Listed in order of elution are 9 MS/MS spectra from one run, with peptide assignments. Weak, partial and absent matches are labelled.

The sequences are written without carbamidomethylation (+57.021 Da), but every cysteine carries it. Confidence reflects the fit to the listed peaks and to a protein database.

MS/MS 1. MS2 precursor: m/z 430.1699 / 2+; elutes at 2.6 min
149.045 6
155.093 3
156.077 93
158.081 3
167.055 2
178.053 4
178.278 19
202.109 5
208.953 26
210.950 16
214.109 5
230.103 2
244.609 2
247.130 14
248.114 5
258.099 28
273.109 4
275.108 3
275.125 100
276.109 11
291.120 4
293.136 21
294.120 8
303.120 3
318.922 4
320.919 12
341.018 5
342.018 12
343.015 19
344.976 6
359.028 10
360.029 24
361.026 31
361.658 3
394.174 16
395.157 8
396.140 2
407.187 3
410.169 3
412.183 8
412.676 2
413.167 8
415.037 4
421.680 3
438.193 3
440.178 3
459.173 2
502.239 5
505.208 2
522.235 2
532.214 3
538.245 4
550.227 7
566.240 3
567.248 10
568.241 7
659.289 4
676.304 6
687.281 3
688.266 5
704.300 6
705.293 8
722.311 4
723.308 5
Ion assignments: -
Best candidate: no reliable match

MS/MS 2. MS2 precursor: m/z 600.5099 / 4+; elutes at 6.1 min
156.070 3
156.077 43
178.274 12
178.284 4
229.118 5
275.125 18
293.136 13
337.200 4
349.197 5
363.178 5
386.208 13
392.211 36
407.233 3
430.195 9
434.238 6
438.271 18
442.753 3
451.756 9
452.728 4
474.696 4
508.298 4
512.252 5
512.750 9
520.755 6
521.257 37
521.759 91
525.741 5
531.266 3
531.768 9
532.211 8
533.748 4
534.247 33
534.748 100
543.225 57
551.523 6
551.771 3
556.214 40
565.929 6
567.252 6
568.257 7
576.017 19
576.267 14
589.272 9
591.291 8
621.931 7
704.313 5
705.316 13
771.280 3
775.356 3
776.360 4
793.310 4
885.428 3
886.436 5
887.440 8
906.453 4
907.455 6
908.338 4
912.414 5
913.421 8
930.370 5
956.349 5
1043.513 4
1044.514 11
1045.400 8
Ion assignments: -
Best candidate: not identified

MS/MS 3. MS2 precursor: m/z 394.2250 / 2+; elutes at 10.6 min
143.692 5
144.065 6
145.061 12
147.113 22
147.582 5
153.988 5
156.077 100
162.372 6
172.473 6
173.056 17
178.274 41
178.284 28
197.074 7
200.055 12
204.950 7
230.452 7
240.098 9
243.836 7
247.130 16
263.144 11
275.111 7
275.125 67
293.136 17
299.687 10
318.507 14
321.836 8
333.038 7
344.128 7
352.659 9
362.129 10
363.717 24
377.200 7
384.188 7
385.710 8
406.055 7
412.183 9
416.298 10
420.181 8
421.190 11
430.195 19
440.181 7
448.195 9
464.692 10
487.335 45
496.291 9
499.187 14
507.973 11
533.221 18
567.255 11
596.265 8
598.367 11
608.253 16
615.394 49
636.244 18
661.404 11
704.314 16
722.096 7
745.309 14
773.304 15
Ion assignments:
147.113 y1 +K
416.298 y3 +LR
487.335 y4 +A
615.394 y5 +Q
173.056 b2 +DG
598.367 y5-17
299.687 y5-17^2+
145.061 a2
385.710 precursor-17^2+
Best candidate: DGQALRK
How sure: 0.40
Could also be: none found

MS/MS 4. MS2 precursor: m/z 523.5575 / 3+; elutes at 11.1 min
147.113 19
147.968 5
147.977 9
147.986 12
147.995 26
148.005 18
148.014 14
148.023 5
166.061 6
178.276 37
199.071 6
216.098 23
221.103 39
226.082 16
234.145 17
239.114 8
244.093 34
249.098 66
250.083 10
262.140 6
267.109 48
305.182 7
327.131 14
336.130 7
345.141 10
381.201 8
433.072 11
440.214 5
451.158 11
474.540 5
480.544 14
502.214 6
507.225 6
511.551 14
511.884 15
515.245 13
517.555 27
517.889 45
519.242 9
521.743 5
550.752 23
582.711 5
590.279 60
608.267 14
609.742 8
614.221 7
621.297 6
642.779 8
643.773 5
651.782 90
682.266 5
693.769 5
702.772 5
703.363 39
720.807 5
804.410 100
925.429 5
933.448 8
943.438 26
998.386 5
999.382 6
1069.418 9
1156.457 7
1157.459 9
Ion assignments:
147.113 y1 +K
234.145 y2 +S
305.182 y3 +A
682.266 y6 +CGC
550.752 y9^2+ +YVR
608.267 y10^2+ +D
651.782 y11^2+ +S
480.544 y12^3+ +H
267.109 b2 +EH
642.779 y11-18^2+
249.098 b2-18
336.130 b3-18
451.158 b4-18
226.082 b4-18^2+
614.221 b5-18
702.772 b12-18^2+
239.114 a2
517.555 precursor-18^3+
517.889 precursor-18^3+ M+1
Best candidate: EHSDYVRCGCASK
How sure: 0.99
Could also be: none found
Mods: only the fixed ones
Molecular formula: C62H97N21O23S2
Calculated monoisotopic mass: 1567.6508 Da
Order not shown by the fragments: Y5-R7, C8-C10
Probable second peptide in the scan: NETIAQEDK (2+, m/z 524.25): b2 244.093, y2 262.140, b3 345.141, y4 519.242, y5 590.279, y6 703.363, y7 804.410, y8 933.448

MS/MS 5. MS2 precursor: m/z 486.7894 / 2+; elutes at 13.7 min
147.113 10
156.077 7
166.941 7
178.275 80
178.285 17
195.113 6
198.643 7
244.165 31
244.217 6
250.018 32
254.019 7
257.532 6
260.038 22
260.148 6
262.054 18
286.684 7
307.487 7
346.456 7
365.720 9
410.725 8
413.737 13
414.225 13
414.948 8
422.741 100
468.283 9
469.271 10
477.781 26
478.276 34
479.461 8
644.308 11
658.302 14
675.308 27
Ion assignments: -
Best candidate: no confident match

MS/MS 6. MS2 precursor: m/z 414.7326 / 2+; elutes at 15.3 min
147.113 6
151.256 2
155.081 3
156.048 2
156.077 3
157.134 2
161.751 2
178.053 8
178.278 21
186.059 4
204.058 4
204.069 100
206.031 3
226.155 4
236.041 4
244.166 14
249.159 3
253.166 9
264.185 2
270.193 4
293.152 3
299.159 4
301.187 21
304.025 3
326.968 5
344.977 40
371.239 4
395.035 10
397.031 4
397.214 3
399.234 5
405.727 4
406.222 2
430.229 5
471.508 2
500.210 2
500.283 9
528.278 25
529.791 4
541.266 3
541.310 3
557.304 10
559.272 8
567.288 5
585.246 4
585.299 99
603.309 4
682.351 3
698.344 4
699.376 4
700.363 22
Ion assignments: -
Best candidate: not identified

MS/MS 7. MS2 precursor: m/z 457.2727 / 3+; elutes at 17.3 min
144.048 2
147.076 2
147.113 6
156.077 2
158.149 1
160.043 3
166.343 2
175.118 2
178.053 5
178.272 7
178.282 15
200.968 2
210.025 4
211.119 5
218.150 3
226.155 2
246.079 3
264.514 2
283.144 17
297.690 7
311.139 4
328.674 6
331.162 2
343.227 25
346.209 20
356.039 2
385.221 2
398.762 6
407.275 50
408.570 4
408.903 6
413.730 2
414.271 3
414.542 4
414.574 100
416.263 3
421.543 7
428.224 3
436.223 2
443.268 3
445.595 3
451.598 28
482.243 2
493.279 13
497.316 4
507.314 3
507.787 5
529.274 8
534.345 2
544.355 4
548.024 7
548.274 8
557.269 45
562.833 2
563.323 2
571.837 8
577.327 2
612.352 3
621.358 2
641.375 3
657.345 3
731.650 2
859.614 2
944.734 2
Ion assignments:
147.113 y1 +K
544.355 y4 +QLR
407.275 y6^2+ +LR
507.314 y8^2+ +AE
571.837 y9^2+ +E
428.224 b4
557.269 b5 +E
413.730 b7^2+ +LR
612.352 b10^2+ +QLR
398.762 y6-17^2+
562.833 y9-18^2+
563.323 y9-17^2+
641.375 y10-17^2+
211.119 b2-17
529.274 a5
451.598 precursor-17^3+
Best candidate: AREAELRQLRK
How sure: 0.85
Could also be: none found
Mods: none
Molecular formula: C57H104N22O17
Calculated monoisotopic mass: 1368.7950 Da
Order not shown by the fragments: A1-R2, L6-R7, Q8-R10

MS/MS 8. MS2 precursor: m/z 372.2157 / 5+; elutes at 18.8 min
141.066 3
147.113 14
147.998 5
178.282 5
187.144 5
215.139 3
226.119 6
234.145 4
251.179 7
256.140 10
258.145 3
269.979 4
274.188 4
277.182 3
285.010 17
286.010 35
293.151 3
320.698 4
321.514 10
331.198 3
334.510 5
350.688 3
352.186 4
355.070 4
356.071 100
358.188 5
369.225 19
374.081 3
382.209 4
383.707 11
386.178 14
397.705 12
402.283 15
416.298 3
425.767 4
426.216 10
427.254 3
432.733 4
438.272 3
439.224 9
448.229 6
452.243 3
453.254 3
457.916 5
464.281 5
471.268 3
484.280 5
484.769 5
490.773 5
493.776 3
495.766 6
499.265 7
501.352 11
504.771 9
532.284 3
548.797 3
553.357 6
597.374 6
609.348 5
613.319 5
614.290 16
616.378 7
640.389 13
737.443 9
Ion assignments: -
Best candidate: none found

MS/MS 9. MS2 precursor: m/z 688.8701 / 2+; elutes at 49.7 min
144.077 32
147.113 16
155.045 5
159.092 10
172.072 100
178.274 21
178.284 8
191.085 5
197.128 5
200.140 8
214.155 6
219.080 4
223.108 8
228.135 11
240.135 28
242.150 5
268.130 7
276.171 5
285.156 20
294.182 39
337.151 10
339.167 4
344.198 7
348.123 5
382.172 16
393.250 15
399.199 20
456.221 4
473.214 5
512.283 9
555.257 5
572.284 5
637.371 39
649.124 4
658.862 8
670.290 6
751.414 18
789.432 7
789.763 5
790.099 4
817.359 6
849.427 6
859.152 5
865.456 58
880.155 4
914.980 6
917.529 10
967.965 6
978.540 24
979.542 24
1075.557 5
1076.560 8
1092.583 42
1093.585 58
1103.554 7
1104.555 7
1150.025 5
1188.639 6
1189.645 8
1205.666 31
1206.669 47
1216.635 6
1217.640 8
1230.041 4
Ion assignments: -
Best candidate: unassigned

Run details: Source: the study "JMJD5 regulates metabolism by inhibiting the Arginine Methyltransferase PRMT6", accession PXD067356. Organisms in this study: Homo sapiens and Mus musculus. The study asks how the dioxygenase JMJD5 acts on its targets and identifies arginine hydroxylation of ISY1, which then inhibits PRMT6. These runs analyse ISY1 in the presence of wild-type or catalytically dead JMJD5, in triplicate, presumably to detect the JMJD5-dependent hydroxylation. Recorded for this sample: genotype: JMJD5 wild type. Digestion of the proteins employed trypsin. Recorded with HCD fragmentation (instrument: Orbitrap Fusion Lumos).